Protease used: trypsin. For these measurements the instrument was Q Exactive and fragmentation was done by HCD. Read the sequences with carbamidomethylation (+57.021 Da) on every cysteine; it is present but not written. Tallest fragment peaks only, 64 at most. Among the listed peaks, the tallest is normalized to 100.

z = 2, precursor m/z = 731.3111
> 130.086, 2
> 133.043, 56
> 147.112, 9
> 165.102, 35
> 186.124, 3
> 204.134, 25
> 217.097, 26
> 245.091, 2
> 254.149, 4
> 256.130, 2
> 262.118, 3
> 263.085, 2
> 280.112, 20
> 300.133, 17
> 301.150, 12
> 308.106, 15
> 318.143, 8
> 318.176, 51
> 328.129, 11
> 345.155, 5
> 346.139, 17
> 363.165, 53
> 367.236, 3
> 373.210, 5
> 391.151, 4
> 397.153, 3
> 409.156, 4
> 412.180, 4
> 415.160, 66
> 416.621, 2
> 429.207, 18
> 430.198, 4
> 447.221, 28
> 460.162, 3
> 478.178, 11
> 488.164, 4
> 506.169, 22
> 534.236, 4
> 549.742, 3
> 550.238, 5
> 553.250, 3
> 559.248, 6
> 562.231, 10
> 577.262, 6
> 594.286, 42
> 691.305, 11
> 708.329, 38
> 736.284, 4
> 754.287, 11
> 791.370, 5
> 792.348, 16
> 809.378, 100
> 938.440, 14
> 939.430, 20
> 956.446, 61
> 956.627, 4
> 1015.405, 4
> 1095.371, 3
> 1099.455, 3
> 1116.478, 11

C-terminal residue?
The residue is lysine (K).

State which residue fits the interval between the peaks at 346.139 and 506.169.
Observed difference: 160.030. Matching residue: cysteine (C) with carbamidomethylation. Residue mass: 160.031.

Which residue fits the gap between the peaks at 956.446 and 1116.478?
The distance between the peaks is 160.032, which fits the residue mass of cysteine (C) with carbamidomethylation, 160.031.

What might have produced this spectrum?
[Gln->pyro-Glu]-QSFCFTNFENGK
Probability: 0.99

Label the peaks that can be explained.
y(1)-NH3 130.086; imm C(cam) 133.043; y(1) 147.112; y(2)-H2O 186.124; y(2) 204.134; int NF 262.118; int FC-CO 280.112; y(3)-NH3 301.150; int FC 308.106; a(3) 318.143; y(3) 318.176; b(3)-H2O 328.129; int FTN-H2O 345.155; b(3) 346.139; int FTN 363.165; int CFT 409.156; y(4)-H2O 429.207; y(4)-NH3 430.198; y(4) 447.221; a(4) 478.178; b(4)-H2O 488.164; b(4) 506.169; y(9)-H2O^2 549.742; y(5)-NH3 577.262; y(5) 594.286; y(6)-NH3 691.305; y(6) 708.329; b(6)-H2O 736.284; b(6) 754.287; y(7)-H2O 791.370; y(7)-NH3 792.348; y(7) 809.378; y(8)-H2O 938.440; y(8)-NH3 939.430; y(8) 956.446; b(8) 1015.405; y(9)-NH3 1099.455; y(9) 1116.478

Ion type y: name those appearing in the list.
y1, y2, y3, y4, y5, y6, y7, y8 and y9.

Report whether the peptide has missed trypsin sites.
Missed cleavages: none.